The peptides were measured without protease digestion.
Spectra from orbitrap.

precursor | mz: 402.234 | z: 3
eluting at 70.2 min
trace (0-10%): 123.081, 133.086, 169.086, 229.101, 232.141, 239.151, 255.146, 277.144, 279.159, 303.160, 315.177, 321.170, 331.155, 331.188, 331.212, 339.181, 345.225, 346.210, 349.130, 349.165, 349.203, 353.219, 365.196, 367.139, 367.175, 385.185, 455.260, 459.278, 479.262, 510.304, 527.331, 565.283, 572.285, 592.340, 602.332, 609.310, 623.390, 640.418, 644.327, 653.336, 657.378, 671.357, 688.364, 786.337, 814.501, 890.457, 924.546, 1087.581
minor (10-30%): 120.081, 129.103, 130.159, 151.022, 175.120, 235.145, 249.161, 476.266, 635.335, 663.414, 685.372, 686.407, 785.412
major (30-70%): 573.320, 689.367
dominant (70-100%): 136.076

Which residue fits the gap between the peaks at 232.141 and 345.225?
It works out to 113.084, which fits leucine or isoleucine (L/I) (residue mass 113.084).

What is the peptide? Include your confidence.
YVQKLPMIGR
Posterior probability: 99%

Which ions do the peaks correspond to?
175.120 y(1)
232.141 y(2)
345.225 y(3)
476.266 y(4)
573.320 y(5)
686.407 y(6)
814.501 y(7)
235.145 a(2)
136.076 imm(Y)

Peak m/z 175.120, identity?
The identity of the m/z 175.120 peak is y(1): the last residue (R), charge 1+.